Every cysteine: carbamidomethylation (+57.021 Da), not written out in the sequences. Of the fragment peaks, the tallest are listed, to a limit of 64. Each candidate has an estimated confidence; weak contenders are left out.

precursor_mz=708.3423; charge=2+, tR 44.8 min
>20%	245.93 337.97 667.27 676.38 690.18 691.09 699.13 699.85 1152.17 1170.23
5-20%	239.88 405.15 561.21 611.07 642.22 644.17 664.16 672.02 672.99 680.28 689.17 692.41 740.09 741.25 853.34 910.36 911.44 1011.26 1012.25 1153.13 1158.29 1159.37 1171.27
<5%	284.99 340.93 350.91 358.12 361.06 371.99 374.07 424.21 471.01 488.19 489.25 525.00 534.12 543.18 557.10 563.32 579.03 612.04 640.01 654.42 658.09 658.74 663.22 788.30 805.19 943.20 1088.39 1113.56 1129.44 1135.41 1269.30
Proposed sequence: EKM[Oxidation]TGLESYDVK - 0.99
Modifications: oxidation on M3
Calculated monoisotopic mass: 1414.6650 Da
Error: +3.6 ppm
Share of listed intensity explained: 48%
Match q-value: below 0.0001
Measured neutral mass: 1414.670 Da
Fragment matches:
- b2-H2O, 239.88
- y2, 245.93
- y3, 361.06
- y5, 611.07
- y5 iso1, 612.04
- y11++, 644.17
- b6-H2O, 658.09
- precursor-H2O++, 699.13
- y6, 740.09
- y6 iso1, 741.25
- b7, 805.19
- y7, 853.34
- y8, 910.36
- y8 iso1, 911.44
- y9, 1011.26
- y9 iso1, 1012.25
- b10-H2O, 1152.17
- b10-H2O iso1, 1153.13
- y10, 1158.29
- y10 iso1, 1159.37
- b10, 1170.23
- b10 iso1, 1171.27

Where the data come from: Organism: Escherichia coli. Experimental condition: material: cells. Protein digestion was performed with trypsin. Measured on LTQ Orbitrap Elite (CID). The fragment scans are low resolution (about ±0.5 m/z).